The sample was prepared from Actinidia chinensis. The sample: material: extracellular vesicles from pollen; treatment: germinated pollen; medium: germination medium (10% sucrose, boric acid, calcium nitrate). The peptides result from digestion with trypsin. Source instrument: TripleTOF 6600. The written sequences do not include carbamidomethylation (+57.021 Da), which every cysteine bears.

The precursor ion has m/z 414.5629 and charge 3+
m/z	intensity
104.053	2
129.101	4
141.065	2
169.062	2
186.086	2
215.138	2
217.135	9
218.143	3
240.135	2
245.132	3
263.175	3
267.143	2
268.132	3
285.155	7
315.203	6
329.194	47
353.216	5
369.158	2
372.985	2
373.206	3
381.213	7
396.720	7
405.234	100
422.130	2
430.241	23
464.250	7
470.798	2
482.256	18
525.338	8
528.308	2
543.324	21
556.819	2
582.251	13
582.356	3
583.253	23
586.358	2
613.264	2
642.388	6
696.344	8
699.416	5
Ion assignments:
y3 315.203
y5 525.338
y5^2+ 263.175
y9^2+ 470.798
y10^2+ 528.308
y11^2+ 556.819
b9^2+ 464.250
y1-H2O 129.101
b2-H2O 169.062
Leading candidate: EGDSSLKPLPAK
Certainty: fairly confident, 90%
Modified residues: none
Formula: C54H92N14O19
Calculated monoisotopic mass: 1240.6663 Da
Precursor error: +0.4 ppm
Matched intensity: 10%
Backbone bonds with an ion: 5 of 11
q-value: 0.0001
Species: Actinidia chinensis
Order not fixed by the main ion series: S4-K7, P8-L9, P10-K12